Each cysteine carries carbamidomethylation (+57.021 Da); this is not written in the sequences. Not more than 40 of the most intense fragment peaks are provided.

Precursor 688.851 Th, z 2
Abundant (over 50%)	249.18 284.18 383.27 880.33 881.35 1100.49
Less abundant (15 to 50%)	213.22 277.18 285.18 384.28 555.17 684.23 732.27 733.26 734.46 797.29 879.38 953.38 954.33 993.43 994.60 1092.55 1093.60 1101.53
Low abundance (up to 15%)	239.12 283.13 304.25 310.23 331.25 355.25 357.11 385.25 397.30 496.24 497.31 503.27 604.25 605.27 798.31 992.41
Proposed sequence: LYFGVIENMYK (99%)
Mods: none
Formula: C66H97N13O17S
Explained intensity: 34%
Protein: Uncharacterized zinc protease YmfH (ymfH, O31766)
Residues: 155-165
Organism: Bacillus subtilis
Neutral mass: 1375.687 Da
Residues whose order the peaks leave open: L1-Y2, G4-V5, N8-M9, Y10-K11
Peaks accounted for:
- a2, 249.18
- b2, 277.18
- y2, 310.23
- y4, 555.17
- y5, 684.23
- y6, 797.29
- y6 isotope, 798.31
- y7-NH3, 879.38
- y8, 953.38
- y8 isotope, 954.33
- y9, 1100.49
- y9 isotope, 1101.53

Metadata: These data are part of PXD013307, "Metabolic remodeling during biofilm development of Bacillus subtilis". The sample under study is from Bacillus subtilis subsp. subtilis NCIB 3610 = ATCC 6051 = DSM 10. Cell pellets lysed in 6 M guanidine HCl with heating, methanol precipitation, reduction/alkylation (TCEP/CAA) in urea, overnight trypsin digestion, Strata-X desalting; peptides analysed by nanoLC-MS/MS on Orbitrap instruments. Experimental condition: strain: NCIB 3610; material: pellicle biofilm cells; time: 28 h. The digesting enzyme was trypsin. Peptides were fragmented with HCD. The fragment scans are low resolution (about ±0.5 m/z).